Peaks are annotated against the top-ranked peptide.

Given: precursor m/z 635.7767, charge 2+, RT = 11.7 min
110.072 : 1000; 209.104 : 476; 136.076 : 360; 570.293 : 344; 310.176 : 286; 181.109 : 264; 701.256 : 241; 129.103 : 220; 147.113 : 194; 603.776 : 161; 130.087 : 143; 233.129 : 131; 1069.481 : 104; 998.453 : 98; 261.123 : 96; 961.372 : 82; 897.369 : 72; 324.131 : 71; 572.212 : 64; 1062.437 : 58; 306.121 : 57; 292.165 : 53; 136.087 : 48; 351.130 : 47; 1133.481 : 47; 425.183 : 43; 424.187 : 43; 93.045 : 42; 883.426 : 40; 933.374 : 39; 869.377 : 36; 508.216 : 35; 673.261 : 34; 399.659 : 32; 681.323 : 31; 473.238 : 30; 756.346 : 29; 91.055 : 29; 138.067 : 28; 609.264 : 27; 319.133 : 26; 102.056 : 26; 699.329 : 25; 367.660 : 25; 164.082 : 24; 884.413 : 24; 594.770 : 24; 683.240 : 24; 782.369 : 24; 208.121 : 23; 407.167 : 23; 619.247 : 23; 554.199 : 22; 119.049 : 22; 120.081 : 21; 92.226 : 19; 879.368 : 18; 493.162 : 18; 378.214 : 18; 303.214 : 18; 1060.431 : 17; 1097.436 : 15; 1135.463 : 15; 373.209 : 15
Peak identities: imm. E 102.056, imm. H 110.072, y1-H2O 129.103, y1-NH3 130.087, imm. Y 136.076, y1 147.113, a2 181.109, b2 209.104, internal-PY-CO 233.129, internal-PY 261.123, y2-H2O 292.165, b3-H2O 306.121, y2 310.176, b3 324.131, b6(2+) 351.130, b7(2+) 399.659, b4-H2O 407.167, internal-PYY 424.187, b4 425.183, y3 473.238, internal-DTM[Oxidation]E 493.162, b5-CH4SO 508.216, b5-H2O 554.199, y4 570.293, b5 572.212, parent-CH4SO(2+) 603.776, a6 673.261, y5-H2O 681.323, b6-H2O 683.240, y5 699.329, b6 701.256, y6-CH4SO 782.369, y7-CH4SO 883.426, b8-CH4SO 897.369, a8 933.374, b8 961.372, y8-CH4SO 998.453, b9-CH4SO 1060.431, y8 1062.437, y9-CH4SO 1069.481, y9 1133.481
Potential peptides:
#1 HADTM[Oxidation]EPYYK (confident, 99%)
PTMs: oxidation on M5
Formula: C56H79N13O19S
Precursor mass error: +4.1 ppm
Bond coverage: 9 of 9
From protein: Larval serum protein 1 beta chain (Lsp1beta, P11996)
Position in protein: 755-764
Taxon: Drosophila melanogaster
Neutral mass: 1269.539 Da
Peptide ends: one end was not made by the enzyme
Residues whose order the peaks leave open: none

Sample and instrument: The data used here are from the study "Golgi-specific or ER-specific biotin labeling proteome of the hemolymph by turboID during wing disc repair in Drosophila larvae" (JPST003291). In terms of species, the sample is from Drosophila melanogaster. Sample details: material: larval hemolymph; genotype: fat body Mgat2-V5-TurboID (Golgi-targeted); treatment: wing disc ablation. Proteins were digested with trypsin. MS/MS on Q Exactive, fragmentation by HCD.